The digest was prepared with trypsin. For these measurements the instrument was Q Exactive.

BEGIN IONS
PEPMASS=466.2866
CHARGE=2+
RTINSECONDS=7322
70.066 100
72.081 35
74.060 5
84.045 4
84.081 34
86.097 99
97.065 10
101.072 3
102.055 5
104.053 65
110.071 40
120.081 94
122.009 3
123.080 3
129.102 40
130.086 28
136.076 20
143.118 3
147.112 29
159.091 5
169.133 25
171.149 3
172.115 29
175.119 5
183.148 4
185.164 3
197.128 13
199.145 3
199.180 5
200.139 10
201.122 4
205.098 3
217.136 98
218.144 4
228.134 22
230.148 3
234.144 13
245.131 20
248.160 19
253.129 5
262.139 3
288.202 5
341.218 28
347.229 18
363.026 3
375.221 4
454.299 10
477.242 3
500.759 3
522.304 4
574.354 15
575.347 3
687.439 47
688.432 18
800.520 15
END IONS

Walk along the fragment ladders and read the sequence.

The precursor appears at m/z 466.2866 with charge 2+; its neutral mass is 930.559 Da.

y series, reading in from the C-terminus, initial value water plus a proton (19.018):
y1 147.112: +128.094 = K
y2 234.144: +87.032 = S
y3 347.229: +113.085 = L/I
y5 574.354: +227.125 = a gap consistent with A + R, or L/I + N, or Q + V
y6 687.439: +113.085 = L/I
y7 800.520: +113.081 = L/I
Going from the last y ion to the whole peptide (MH+): 131.05 = M

So far the sequence reads MLL<227.125>LSK, with masses in place of the unread parts. L is written for L/I.

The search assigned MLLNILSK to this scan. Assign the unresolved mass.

NI weighs 227.127, for the gap of 227.125.
Total: 930.557 Da calculated, 930.559 Da from the precursor.

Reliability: near certain
Annotation: y1 (147.112); y2 (234.144); y3 (347.229); y5 (574.354); y6 (687.439); y7 (800.520); b2 (245.131); y1-H2O (129.102); y1-NH3 (130.086); a2 (217.136); int. LN-CO (200.139); int. LS (201.122); int. LN (228.134); int. LLN (341.218); int. LLNI (454.299); imm(K-NH3) (84.081); imm(L/I) (86.097); imm(M) (104.053)